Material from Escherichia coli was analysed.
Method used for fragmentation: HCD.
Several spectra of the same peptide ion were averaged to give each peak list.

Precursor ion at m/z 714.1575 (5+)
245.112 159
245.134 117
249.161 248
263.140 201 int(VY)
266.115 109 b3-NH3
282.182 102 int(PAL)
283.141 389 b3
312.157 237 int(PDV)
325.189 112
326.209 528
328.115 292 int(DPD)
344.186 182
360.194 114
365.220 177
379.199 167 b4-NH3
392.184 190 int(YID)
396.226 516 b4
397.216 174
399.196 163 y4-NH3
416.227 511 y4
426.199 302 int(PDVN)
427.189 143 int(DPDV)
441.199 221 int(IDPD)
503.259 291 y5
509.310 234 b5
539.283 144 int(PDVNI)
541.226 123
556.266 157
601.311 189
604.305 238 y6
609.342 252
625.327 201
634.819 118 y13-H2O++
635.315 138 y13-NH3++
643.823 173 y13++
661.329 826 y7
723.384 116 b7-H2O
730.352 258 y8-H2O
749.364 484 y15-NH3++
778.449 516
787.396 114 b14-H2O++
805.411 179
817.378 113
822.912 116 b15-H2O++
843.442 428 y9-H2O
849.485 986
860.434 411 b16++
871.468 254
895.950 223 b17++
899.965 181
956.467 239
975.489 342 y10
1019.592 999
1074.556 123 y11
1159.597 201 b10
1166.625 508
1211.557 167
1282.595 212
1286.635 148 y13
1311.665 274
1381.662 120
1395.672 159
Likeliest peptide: NPALITMFDRPTFSAGAVYIDPDVNISGTSPSGR - highly likely
Mods: none
Chemical formula: C157H244N42O51S
Theoretical neutral mass: 3565.7511 Da
Intensity explained: 53%
Source protein: Long-chain fatty acid transport protein (fadL, P10384)
Order taken from the database: N1-A3, T6-R10, P11-G16, V18-D21, P22-D23, N25-S27, P31-R34